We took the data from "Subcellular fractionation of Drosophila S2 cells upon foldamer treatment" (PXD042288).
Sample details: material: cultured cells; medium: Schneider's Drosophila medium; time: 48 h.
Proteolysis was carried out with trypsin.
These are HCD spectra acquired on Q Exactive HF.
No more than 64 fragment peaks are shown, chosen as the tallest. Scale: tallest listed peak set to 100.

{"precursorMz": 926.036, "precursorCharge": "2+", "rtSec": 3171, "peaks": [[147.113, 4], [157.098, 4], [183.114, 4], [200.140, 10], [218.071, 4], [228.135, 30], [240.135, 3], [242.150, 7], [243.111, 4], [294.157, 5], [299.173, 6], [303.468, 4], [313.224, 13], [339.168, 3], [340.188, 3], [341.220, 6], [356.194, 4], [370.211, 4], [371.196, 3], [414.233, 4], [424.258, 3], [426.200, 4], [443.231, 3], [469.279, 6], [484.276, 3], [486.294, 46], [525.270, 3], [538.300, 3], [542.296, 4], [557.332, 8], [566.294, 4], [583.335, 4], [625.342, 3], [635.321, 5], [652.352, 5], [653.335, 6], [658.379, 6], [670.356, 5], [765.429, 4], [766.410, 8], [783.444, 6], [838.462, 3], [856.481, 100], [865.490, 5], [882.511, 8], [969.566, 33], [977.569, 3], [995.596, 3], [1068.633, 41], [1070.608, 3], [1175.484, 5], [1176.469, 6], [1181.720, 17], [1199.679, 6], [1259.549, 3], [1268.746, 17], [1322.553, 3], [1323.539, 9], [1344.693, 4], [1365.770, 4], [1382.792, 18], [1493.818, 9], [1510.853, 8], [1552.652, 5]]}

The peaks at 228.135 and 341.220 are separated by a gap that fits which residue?
A gap of 113.085 fits leucine or isoleucine (L/I), residue mass 113.084.

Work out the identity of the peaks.
147.11 = y1 +K | 486.29 = y4 +PIE | 557.33 = y5 +A | 658.38 = y6 +T | 856.48 = y8 +PT | 969.57 = y9 +I | 1068.63 = y10 +V | 1181.72 = y11 +I | 1268.75 = y12 +S | 1382.79 = y13 +N | 1510.85 = y14 +Q | 157.10 = b2 +VG | 228.14 = b3 +A | 341.22 = b4 +I | 469.28 = b5 +Q | 670.36 = b7 +NS | 783.44 = b8 +I | 882.51 = b9 +V | 995.60 = b10 +I | 1365.77 = b14 | 1493.82 = y14-NH3 | 566.29 = b6-NH3 | 765.43 = b8-H2O | 766.41 = b8-NH3 | 200.14 = a3 | 313.22 = a4 | 242.15 = int. IQ | 243.11 = int. QN | 340.19 = int. PIE | 356.19 = int. IQN | 370.21 = int. GAIQ | 371.20 = int. PTTA | 414.23 = int. NSIV

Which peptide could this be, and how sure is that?
1. VGAIQNSIVIPTTAPIEK 0.99

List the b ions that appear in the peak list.
b2, b3, b4, b5, b7, b8, b9, b10 and b14.

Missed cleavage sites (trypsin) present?
The peptide contains none.